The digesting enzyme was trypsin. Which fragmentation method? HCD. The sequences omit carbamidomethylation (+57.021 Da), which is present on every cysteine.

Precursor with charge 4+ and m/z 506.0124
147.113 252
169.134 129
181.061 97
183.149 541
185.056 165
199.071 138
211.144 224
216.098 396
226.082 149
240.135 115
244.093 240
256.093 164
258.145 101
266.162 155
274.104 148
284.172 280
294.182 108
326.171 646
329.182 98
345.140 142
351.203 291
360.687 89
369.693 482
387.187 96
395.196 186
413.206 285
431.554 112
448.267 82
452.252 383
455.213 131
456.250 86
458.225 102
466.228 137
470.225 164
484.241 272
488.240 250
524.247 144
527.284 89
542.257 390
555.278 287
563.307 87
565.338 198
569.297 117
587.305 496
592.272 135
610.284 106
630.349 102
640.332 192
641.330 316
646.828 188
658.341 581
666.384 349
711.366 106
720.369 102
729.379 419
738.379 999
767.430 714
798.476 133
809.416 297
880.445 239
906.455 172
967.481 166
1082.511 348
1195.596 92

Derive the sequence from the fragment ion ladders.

The precursor ion (m/z 506.0124, charge 4+) has a neutral mass of 2020.020 Da.

Take water plus a proton (19.018) as the start and read the y series from the C-terminus:
y1 147.113: +128.095 = K
y2 284.172: +137.059 = H
y4 542.257: +258.085 = perhaps E + E
y5 641.330: +99.073 = V
y6 738.379: +97.049 = P
y7 809.416: +71.037 = A
y8 880.445: +71.029 = A
y9 967.481: +87.036 = S
y10 1082.511: +115.030 = D
y11 1195.596: +113.085 = L/I
From the end of the y ladder to the whole peptide (MH+): 825.43 = an unassigned stretch

b ladder as read from the N-terminus, with a proton (1.007) as the base:
b2 258.145: +257.138 = a gap consistent with E + K, or R + T
b3 387.187: +129.042 = E
b4 488.240: +101.053 = T
b5 587.305: +99.065 = V
b6 658.341: +71.036 = A
b7 729.379: +71.038 = A

The complement of y 1195.596 lies 97.06 from b 729.379: P

What the steps support is <gap 257.138>ETVAAPLDSAAPV<gap 258.085>HK; they leave the rest open. I and L are not distinguished.

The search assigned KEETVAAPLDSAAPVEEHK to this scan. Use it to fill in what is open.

257.138: KE, 257.138 by calculation
258.085: EE, 258.085 by calculation
The whole peptide comes to 2020.011 Da, against 2020.020 measured.

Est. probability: 99%
Peak identities: y1+ at 147.113, y2+ at 284.172, y4+ at 542.257, y5+ at 641.330, y6+ at 738.379, y6++ at 369.693, y7+ at 809.416, y8+ at 880.445, y9+ at 967.481, y9++ at 484.241, y10+ at 1082.511, y11+ at 1195.596, y12++ at 646.828, y12+++ at 431.554, b2+ at 258.145, b3+ at 387.187, b4+ at 488.240, b5+ at 587.305, b6+ at 658.341, b7+ at 729.379, y2-H2O+ at 266.162, y4-H2O+ at 524.247, y6-H2O+ at 720.369, y6-H2O++ at 360.687, b2-H2O+ at 240.135, b4-H2O+ at 470.225, b5-H2O+ at 569.297, b6-H2O+ at 640.332, b7-H2O+ at 711.366, a6+ at 630.349, int(PL-CO) at 183.149, int(PL) at 211.144, int(DSA-H2O) at 256.093, int(DSA) at 274.104, int(PLD) at 326.171, int(DSAA) at 345.140, int(PLDS) at 413.206, int(PVEE) at 455.213, int(PLDSAA) at 555.278, int(PVEEH) at 592.272